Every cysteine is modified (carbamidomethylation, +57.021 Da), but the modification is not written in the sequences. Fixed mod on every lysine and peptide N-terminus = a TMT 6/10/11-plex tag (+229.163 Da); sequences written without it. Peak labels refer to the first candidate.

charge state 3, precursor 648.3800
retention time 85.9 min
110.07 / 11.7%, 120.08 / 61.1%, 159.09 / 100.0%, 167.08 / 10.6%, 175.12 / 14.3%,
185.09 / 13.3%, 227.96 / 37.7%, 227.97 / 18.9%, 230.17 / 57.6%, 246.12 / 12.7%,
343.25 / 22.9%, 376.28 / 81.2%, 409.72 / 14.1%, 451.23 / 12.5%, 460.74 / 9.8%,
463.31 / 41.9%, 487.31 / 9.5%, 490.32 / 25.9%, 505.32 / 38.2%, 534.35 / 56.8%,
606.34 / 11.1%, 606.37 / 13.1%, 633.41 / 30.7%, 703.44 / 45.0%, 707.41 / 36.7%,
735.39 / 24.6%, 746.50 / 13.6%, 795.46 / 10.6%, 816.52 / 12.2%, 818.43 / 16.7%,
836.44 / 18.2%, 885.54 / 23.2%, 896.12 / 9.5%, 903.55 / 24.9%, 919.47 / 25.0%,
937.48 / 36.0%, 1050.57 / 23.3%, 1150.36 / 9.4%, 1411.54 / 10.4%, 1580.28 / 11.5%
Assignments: y(1) +K at 376.28; y(2) +S at 463.31; y(3) +A at 534.35; y(4) +V at 633.41; y(5) +I at 746.50; b(3) +VNY at 606.34; b(4) +E at 735.39; b(5) +T at 836.44; b(6) +T at 937.48; b(7) +L at 1050.57; b(5)-H2O at 818.43; b(6)-H2O at 919.47; immonium F at 120.08; intact tag at 230.17
Shortlist: {"VNYETTLFIVASK": "99%"}
Modifications: only the fixed ones; Chemical formula: C85[13C]8H149N17[15N]2O25; Share of listed intensity explained: 47%; Bond coverage: 10 of 12; Source protein: Glucose-6-phosphate isomerase (Pgi, P52029); Protein's organism: Drosophila melanogaster; Neutral mass: 1942.118 Da

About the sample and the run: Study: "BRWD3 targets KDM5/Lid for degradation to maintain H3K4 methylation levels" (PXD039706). The sample analysed here came from Drosophila melanogaster. Recorded for this sample: material: embryos; time: 18-24 h after egg laying; extract: anti-HA immunoprecipitation; mixed conditions: BRWD3-HA IP and Oregon-R control IP, 3 replicates each. Proteins were digested with trypsin. Instrument and fragmentation method: Orbitrap Fusion, HCD.